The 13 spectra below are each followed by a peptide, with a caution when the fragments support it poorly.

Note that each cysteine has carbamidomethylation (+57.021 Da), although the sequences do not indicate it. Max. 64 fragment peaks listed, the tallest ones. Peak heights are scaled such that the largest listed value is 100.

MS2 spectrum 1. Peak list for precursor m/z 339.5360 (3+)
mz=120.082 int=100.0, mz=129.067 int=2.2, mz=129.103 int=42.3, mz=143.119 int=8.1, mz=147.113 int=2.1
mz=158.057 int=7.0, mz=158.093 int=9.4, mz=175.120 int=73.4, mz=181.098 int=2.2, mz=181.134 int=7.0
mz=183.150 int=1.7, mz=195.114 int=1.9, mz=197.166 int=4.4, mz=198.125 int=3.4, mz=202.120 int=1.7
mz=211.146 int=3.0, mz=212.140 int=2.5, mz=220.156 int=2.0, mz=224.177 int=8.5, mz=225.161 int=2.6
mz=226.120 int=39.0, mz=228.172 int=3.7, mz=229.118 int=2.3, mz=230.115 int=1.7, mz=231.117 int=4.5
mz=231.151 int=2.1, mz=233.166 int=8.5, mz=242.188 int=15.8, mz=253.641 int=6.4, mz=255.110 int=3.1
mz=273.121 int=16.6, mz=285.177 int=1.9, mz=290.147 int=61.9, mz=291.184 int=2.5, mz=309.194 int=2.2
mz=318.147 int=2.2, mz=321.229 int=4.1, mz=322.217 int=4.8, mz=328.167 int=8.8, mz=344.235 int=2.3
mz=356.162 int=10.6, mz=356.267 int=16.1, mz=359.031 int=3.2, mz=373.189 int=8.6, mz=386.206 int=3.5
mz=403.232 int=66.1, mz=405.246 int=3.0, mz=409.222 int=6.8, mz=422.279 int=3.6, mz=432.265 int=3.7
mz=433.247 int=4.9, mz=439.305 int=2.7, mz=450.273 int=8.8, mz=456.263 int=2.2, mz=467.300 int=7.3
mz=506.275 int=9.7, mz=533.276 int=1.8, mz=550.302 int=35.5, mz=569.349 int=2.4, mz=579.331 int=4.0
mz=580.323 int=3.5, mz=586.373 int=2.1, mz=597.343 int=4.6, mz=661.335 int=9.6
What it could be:
#1 KLPQFIDR (99%)
Modifications: none | Monoisotopic mass: 1015.5815 Da | Bond coverage: 5 of 7
Peak assignments: imm. F (120.082), y1-17 (158.093), y1 (175.120), int(LP-28) (183.150), int(PQ-28) (198.125), y3(2+) (202.120), int(LP) (211.146), b2-18 (224.177), b2-17 (225.161), int(PQ) (226.120), int(ID) (229.118), b2 (242.188), y2-17 (273.121), y2 (290.147), b3-18 (321.229), b3-17 (322.217), int(PQF) (373.189), y3-17 (386.206), y3 (403.232), a4 (439.305), b4-17 (450.273), b4 (467.300), y4-17 (533.276), y4 (550.302), b5-17 (597.343), y5-17 (661.335)

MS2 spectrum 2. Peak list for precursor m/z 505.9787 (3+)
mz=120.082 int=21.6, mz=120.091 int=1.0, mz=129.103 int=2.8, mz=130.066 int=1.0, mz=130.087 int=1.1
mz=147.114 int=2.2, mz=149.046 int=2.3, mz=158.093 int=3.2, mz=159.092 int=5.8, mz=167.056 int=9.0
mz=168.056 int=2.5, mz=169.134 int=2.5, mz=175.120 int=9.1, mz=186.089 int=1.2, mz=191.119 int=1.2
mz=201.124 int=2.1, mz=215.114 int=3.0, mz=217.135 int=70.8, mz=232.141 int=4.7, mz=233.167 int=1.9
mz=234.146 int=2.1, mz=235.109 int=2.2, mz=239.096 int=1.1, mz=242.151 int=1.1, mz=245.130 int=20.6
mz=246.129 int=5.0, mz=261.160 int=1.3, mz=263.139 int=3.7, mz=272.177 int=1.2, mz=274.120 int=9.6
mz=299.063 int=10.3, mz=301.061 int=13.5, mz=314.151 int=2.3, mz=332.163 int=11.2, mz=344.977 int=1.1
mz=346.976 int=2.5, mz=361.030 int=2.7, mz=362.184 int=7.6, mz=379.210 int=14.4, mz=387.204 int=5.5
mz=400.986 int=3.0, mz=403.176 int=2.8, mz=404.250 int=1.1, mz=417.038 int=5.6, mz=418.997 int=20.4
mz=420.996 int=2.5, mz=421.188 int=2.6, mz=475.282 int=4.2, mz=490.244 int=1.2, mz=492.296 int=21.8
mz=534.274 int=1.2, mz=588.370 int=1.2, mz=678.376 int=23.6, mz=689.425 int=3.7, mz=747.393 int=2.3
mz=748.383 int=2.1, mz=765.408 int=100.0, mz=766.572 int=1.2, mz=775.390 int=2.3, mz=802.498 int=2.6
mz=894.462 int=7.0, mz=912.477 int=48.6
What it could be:
#1 FASIVPVLTLAGISK (90%)
Modifications: none | Monoisotopic mass: 1514.9072 Da | Bond coverage: 7 of 14
Peak assignments: imm. F (120.082), y1-18 (129.103), y1-17 (130.087), y1 (147.114), a2 (191.119), y2 (234.146), y4 (404.250), y5 (475.282), y6 (588.370), y7 (689.425), y8 (802.498)

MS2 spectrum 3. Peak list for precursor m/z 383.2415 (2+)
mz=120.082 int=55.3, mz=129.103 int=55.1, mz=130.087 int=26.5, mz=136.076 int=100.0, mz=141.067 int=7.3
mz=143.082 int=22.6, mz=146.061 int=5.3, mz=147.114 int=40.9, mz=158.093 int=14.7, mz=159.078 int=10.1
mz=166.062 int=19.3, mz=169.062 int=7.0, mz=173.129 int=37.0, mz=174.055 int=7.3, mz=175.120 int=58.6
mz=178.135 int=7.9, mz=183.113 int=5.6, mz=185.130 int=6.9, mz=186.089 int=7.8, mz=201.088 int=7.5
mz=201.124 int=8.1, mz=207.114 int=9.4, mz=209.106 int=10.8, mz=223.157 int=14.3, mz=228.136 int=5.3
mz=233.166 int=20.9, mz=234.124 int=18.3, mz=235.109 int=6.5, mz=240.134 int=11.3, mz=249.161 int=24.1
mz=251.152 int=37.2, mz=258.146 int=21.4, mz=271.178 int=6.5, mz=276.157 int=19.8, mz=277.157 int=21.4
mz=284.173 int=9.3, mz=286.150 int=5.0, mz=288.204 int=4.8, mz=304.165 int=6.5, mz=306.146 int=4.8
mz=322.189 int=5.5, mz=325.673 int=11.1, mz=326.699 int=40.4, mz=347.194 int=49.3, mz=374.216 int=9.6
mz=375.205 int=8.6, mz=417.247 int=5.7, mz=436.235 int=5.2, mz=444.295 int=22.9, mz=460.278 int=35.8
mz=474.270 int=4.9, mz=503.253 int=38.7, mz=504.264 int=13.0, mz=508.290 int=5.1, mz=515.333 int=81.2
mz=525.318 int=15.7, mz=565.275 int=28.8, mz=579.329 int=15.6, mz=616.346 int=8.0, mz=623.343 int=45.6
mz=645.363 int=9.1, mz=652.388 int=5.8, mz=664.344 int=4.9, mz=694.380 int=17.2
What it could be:
#1 LHAGVLR (98%)
Modifications: none | Monoisotopic mass: 764.4657 Da | Bond coverage: 5 of 6
Peak assignments: y1-17 (158.093), y1 (175.120), a2 (223.157), int(AGV) (228.136), b2 (251.152), y2-17 (271.178), y2 (288.204), b3 (322.189), y6(2+) (326.699), y4 (444.295), y5 (515.333), y6 (652.388)

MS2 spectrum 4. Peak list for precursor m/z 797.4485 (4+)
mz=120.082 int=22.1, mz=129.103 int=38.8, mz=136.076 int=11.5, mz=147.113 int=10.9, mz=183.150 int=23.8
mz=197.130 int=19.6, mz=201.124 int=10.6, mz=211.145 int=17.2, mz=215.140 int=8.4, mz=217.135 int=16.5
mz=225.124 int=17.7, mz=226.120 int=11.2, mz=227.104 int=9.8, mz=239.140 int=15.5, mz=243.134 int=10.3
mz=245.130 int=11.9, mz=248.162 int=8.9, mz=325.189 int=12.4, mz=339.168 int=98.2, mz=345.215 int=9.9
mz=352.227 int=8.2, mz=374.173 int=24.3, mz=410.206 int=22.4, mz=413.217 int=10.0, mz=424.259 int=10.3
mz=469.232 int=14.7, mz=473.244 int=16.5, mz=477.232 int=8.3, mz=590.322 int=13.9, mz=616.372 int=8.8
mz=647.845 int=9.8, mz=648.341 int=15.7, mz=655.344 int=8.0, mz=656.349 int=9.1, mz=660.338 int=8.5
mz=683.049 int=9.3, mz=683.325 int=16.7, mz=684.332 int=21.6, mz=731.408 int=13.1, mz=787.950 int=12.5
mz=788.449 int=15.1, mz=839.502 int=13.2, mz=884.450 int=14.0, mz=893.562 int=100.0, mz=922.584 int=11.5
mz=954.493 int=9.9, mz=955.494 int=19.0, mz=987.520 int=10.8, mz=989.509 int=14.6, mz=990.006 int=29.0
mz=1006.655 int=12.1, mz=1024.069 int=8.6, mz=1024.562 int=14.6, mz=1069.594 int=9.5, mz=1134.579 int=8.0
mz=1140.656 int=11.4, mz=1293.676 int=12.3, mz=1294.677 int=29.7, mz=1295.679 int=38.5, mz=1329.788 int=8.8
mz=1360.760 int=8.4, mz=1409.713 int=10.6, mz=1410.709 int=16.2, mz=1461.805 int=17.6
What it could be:
#1 LKPQVVVTGM(ox)APFEVITSSSFLHLLEVTK (90%)
Modifications: oxidation on M10 | Monoisotopic mass: 3185.7410 Da | Bond coverage: 8 of 28
Peak assignments: imm. F (120.082), y1-18 (129.103), y1 (147.113), y2 (248.162), y18(3+) (683.049), y13(2+) (731.408), y14(2+) (787.950), y14(2+) 13C (788.449), y7 (839.502), b9 (922.584), y18(2+) (1024.069), y18(2+) 13C (1024.562), b11 (1140.656), y12 (1360.760), y13 (1461.805)

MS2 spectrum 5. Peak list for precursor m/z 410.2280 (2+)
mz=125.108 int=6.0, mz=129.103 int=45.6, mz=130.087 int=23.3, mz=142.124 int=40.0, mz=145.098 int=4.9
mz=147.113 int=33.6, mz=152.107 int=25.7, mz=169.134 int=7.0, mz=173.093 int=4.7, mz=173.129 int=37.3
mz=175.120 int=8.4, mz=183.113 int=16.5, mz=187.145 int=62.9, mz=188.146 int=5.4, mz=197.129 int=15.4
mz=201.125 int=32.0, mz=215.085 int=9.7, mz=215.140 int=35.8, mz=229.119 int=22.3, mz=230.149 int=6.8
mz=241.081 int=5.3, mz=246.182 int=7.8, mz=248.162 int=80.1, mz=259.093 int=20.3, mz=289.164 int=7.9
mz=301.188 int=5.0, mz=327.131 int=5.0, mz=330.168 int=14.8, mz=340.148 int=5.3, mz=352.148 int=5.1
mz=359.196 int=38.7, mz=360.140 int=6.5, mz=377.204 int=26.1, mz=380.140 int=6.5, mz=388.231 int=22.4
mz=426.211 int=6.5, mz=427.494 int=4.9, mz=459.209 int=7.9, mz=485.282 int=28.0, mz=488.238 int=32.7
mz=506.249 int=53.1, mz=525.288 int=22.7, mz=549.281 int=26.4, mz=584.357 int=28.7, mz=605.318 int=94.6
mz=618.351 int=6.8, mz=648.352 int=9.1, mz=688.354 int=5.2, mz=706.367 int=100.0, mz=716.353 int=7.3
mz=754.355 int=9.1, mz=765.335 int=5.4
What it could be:
#1 LTVEETK (99%)
Modifications: none | Monoisotopic mass: 818.4385 Da | Bond coverage: 6 of 6
Peak assignments: y1-18 (129.103), y1-17 (130.087), y1 (147.113), int(TV-28) (173.129), int(TV-18) (183.113), a2 (187.145), a2 13C (188.146), b2-18 (197.129), int(TV) (201.125), b2 (215.140), int(VE) (229.119), y2-18 (230.149), int(EE-18) (241.081), y2 (248.162), int(EE) (259.093), int(TVE) (330.168), y3-18 (359.196), int(EET) (360.140), y3 (377.204), int(TVEE) (459.209), y4-18 (488.238), y4 (506.249), y5 (605.318), y6-18 (688.354), y6 (706.367)

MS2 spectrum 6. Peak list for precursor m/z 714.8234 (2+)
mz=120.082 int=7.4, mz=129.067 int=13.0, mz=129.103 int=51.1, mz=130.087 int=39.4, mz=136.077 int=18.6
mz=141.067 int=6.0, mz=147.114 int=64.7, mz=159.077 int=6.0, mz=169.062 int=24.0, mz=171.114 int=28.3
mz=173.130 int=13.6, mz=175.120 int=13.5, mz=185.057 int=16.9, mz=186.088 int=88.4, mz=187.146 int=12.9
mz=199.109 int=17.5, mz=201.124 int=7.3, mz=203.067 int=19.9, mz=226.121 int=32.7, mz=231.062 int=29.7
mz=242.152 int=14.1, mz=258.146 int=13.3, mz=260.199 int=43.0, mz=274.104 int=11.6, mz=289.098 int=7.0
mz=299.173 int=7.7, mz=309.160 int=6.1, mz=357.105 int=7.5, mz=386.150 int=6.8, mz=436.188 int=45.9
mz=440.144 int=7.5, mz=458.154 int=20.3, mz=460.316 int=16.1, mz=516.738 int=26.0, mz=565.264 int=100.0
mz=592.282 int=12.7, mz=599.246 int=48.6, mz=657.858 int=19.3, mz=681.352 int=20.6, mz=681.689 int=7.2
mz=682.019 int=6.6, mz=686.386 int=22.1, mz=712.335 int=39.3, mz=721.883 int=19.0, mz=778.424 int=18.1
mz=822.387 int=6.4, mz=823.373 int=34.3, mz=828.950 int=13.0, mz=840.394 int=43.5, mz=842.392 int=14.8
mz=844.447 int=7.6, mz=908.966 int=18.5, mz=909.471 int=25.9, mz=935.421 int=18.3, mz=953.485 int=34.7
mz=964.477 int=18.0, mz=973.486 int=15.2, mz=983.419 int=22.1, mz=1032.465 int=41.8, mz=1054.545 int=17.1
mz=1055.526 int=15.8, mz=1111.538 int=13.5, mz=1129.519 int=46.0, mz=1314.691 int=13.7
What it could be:
#1 DDSGTIQLYCEK (99%)
Modifications: only the fixed ones | Monoisotopic mass: 1427.6239 Da | Bond coverage: 8 of 11
Peak assignments: y1-18 (129.103), y1-17 (130.087), imm. Y (136.077), y1 (147.114), a2 (203.067), b2 (231.062), y2-18 (258.146), b4-18 (357.105), y3 (436.188), b5-18 (458.154), y4 (599.246), y5 (712.335), y6-18 (822.387), y6-17 (823.373), y6 (840.394), y7 (953.485), y9 (1111.538)

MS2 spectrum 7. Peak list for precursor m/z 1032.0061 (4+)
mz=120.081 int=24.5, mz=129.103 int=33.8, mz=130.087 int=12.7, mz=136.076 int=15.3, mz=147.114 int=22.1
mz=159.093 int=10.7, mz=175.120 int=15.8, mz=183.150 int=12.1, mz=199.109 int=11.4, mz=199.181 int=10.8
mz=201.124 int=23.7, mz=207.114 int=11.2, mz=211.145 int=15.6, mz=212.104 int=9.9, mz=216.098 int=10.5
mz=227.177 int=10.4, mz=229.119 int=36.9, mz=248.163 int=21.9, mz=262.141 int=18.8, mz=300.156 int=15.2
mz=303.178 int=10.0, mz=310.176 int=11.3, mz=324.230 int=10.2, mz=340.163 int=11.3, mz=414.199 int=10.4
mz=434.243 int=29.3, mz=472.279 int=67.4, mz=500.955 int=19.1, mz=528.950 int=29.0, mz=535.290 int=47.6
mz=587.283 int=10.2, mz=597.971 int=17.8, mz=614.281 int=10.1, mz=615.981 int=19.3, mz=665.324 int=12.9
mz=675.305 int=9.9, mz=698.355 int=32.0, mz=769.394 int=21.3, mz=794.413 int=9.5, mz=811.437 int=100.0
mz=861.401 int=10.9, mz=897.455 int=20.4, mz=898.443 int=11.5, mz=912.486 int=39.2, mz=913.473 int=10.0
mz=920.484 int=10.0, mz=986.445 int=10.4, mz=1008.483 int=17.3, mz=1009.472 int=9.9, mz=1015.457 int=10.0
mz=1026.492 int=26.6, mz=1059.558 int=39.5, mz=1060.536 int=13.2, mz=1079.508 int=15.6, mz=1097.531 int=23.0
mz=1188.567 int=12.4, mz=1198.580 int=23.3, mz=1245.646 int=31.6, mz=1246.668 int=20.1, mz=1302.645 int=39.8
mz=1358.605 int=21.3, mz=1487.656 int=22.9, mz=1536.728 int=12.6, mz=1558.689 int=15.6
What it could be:
#1 EVVEAM(ox)ATNNEKPLILALSNPTSQAECTAEQAYTWTK (90%)
Modifications: oxidation on M6 | Monoisotopic mass: 4123.9718 Da | Bond coverage: 17 of 36
Peak assignments: y1-18 (129.103), y1-17 (130.087), imm. Y (136.076), y1 (147.114), imm. W (159.093), a2 (201.124), b2 (229.119), y2 (248.163), int(VEA) (300.156), b3-18 (310.176), int(PLI) (324.230), int(PTSQ) (414.199), y3 (434.243), y4 (535.290), int(PTSQAE) (614.281), b6 (675.305), y5 (698.355), y6 (769.394), y7 (897.455), b17(2+) (920.484), y17(2+) (986.445), y8-18 (1008.483), y8-17 (1009.472), y8 (1026.492), y9 (1097.531), y10 (1198.580), y11 (1358.605), y12 (1487.656), y13 (1558.689)

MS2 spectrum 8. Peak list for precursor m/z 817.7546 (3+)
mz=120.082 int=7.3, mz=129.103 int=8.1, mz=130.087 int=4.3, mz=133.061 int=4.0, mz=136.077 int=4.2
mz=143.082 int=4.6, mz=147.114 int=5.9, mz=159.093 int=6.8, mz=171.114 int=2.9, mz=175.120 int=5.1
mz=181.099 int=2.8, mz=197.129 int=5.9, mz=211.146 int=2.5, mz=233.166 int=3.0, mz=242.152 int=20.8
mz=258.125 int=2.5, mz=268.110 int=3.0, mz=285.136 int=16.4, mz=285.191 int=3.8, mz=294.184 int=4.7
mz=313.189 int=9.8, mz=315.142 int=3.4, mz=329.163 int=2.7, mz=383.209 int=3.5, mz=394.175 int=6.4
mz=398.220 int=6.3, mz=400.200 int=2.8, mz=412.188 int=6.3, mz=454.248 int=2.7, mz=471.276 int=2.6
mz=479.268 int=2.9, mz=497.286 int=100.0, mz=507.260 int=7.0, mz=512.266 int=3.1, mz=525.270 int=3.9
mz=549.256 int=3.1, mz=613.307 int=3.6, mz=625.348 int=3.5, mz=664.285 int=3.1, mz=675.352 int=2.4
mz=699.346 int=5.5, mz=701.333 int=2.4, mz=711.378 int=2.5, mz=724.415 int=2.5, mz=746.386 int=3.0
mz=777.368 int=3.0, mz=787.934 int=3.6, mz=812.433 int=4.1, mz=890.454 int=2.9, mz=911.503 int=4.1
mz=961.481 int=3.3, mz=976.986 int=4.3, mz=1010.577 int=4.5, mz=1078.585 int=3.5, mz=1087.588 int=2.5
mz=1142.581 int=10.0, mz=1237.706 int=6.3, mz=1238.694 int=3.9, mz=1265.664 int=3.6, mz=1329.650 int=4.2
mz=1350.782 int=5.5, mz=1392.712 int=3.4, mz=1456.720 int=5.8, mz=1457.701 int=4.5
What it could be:
#1 AAVAWGAGEPLVM(ox)EDVKVDPPQR (90%)
Modifications: oxidation on M13 | Monoisotopic mass: 2450.2264 Da | Bond coverage: 8 of 22
Peak assignments: b2 (143.082), imm. W (159.093), int(AV) (171.114), y1 (175.120), int(PL) (211.146), b3 (242.152), int(AW) (258.125), a4 (285.191), b4 (313.189), y3-17 (383.209), y4 (497.286), y6 (711.378), y18(2+) (976.986), y11 (1329.650)

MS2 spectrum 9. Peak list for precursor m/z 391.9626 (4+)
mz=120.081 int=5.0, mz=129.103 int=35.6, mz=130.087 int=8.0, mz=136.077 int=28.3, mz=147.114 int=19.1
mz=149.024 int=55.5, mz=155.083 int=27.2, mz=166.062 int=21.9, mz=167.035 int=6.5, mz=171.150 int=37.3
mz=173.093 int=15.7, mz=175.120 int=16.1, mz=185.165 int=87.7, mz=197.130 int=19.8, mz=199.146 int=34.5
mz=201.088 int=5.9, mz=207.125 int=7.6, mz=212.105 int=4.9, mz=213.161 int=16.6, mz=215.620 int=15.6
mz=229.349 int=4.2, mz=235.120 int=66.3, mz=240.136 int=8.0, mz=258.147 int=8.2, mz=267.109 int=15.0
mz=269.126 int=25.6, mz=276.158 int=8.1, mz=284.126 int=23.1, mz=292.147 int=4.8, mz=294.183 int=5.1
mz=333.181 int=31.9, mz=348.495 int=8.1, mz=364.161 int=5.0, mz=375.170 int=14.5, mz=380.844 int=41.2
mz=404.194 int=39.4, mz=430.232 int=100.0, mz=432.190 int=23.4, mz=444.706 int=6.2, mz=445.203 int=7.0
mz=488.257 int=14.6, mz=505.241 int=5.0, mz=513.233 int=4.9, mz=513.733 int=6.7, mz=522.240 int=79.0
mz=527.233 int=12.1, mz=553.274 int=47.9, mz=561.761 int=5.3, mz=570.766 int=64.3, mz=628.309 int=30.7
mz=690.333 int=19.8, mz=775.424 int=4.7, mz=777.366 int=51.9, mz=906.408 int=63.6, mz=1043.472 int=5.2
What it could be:
#1 LVVLPHESHGYSAR (99%)
Modifications: none | Monoisotopic mass: 1563.8158 Da | Bond coverage: 8 of 13
Peak assignments: imm. Y (136.077), int(VV-28) (171.150), y1 (175.120), a2 (185.165), int(VV) (199.146), int(PH-28) (207.125), b2 (213.161), int(PH) (235.120), int(HE) (267.109), y9(3+) (348.495), int(PHE) (364.161), y10(3+) (380.844), y8-18(2+) (444.706), y9-18(2+) (513.233), y9-17(2+) (513.733), y9(2+) (522.240), y5 (553.274), y10-18(2+) (561.761), y10(2+) (570.766), y6 (690.333), y7 (777.366), y8 (906.408), y9 (1043.472)

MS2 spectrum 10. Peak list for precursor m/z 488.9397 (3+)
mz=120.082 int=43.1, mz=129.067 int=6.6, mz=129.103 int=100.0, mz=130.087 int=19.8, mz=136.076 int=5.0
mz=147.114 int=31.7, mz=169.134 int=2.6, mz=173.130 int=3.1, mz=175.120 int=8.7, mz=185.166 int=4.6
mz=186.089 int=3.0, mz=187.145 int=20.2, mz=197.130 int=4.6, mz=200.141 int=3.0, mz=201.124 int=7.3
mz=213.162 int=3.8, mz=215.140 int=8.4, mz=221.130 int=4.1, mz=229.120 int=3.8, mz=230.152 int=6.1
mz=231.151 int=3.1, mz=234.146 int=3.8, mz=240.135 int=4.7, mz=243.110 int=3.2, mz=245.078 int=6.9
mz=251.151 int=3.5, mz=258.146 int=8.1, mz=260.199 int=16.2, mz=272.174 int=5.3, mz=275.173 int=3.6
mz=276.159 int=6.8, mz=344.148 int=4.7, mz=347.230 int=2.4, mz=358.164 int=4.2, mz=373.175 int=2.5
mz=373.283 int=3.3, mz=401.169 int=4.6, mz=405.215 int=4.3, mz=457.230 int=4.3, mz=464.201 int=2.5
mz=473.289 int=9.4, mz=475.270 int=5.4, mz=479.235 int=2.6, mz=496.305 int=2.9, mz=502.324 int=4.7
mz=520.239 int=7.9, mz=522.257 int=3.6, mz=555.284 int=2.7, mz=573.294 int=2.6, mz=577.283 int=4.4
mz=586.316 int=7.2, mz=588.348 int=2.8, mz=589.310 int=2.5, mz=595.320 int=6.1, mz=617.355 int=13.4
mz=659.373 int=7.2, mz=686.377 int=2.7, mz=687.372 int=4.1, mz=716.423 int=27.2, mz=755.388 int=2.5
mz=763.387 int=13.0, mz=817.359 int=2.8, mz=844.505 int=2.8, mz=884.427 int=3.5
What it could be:
#1 FKEDTKVDEILK (99%)
Modifications: none | Monoisotopic mass: 1463.7872 Da | Bond coverage: 11 of 11
Peak assignments: imm. F (120.082), y1-18 (129.103), y1-17 (130.087), y1 (147.114), y3(2+) (187.145), int(TK) (230.152), int(KE-18) (240.135), int(ED) (245.078), int(KE) (258.146), y2 (260.199), int(VDE) (344.148), int(DEI) (358.164), int(KED) (373.175), y3 (373.283), b3 (405.215), int(VDEI) (457.230), y8(2+) (473.289), y4 (502.324), b4 (520.239), y10-18(2+) (586.316), y10(2+) (595.320), y5 (617.355), y11(2+) (659.373), y6 (716.423), y7 (844.505)

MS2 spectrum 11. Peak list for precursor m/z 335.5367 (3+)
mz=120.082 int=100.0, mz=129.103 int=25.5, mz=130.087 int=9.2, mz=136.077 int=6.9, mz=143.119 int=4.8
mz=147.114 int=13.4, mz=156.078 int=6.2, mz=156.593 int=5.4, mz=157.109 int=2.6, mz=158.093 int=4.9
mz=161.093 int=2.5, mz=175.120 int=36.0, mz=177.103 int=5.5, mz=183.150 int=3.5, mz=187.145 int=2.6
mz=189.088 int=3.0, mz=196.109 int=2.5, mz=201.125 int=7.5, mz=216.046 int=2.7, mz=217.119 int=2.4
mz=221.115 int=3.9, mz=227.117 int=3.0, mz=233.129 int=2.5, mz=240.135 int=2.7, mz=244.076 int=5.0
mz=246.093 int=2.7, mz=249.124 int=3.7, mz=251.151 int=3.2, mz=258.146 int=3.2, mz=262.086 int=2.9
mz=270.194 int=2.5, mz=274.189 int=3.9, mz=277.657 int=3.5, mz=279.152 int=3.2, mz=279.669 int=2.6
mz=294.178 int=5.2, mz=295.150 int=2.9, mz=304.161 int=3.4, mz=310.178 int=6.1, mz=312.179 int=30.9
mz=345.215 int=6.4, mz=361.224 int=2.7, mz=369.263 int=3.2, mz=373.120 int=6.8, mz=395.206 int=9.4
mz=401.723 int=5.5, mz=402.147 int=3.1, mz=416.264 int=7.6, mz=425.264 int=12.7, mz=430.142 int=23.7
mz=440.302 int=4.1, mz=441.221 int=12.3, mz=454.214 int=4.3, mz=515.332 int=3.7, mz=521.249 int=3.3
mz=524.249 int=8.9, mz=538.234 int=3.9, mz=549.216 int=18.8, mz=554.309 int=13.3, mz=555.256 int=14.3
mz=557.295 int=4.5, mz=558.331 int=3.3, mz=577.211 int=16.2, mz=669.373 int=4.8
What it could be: no peptide assigned

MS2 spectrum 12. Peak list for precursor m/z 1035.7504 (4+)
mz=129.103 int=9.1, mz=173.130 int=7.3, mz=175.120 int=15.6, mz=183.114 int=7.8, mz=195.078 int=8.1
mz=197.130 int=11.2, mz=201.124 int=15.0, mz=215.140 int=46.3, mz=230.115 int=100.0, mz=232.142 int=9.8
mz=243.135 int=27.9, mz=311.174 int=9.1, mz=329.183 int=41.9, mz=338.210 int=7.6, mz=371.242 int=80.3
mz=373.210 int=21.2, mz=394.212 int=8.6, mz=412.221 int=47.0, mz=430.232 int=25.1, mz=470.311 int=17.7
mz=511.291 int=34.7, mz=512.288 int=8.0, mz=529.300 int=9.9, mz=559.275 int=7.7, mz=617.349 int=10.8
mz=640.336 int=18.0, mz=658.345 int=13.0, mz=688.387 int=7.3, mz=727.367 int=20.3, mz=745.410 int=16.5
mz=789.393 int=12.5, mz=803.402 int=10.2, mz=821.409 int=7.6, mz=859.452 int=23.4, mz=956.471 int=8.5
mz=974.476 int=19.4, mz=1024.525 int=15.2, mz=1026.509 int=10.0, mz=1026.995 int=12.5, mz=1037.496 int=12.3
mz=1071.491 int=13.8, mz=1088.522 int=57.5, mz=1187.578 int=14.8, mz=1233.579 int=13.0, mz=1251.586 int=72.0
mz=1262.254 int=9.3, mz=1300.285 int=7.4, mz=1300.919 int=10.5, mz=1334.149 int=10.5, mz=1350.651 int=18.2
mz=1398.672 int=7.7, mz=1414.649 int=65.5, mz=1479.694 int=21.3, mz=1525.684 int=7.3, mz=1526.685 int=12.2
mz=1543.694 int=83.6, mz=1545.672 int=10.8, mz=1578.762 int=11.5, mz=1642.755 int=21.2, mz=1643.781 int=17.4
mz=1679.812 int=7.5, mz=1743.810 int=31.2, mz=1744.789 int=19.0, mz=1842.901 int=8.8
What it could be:
#1 EIISSDSADVVNDKPASDSNPVVTKEEEIDQTPAGEPEK (60%)
Peak assignments: y1-18 (129.103), a2 (215.140), b2 (243.135), b3-18 (338.210), y3 (373.210), y5 (559.275), y7 (727.367), b16(2+) (821.409), y9 (956.471), y10 (1071.491), y36(3+) (1262.254), y25(2+) (1334.149)

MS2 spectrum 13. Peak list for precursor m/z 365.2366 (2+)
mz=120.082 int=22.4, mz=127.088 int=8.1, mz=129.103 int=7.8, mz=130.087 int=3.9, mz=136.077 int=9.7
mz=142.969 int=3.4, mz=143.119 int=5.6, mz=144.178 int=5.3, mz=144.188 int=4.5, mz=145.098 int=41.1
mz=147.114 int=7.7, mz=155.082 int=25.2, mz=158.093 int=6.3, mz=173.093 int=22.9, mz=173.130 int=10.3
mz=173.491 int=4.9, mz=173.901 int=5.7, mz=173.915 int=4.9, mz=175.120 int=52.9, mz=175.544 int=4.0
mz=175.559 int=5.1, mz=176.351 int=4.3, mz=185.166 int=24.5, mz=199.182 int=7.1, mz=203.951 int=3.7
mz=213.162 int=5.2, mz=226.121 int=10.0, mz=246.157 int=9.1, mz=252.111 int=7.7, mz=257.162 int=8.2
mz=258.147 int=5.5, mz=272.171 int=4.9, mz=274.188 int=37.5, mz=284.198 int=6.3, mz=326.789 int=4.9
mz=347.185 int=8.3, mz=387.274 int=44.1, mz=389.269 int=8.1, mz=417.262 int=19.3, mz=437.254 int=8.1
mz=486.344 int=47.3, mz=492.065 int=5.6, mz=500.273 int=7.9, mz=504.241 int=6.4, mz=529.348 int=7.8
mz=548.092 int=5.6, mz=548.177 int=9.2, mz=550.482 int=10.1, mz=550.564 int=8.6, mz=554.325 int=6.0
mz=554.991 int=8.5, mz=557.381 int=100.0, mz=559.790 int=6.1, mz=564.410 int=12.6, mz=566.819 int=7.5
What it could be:
#1 ATAVLVR (99%)
Modifications: none | Monoisotopic mass: 728.4545 Da | Bond coverage: 5 of 6
Peak assignments: a2 (145.098), b2-18 (155.082), y1-17 (158.093), b2 (173.093), y1 (175.120), int(VL-28) (185.166), int(VL) (213.162), b3-18 (226.121), y2-17 (257.162), y2 (274.188), int(AVL) (284.198), y3 (387.274), y4 (486.344), y5 (557.381)

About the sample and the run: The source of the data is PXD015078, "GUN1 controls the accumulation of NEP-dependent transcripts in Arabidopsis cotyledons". The sample was prepared from Arabidopsis thaliana. The protease here was trypsin. Spectrometer: Q Exactive.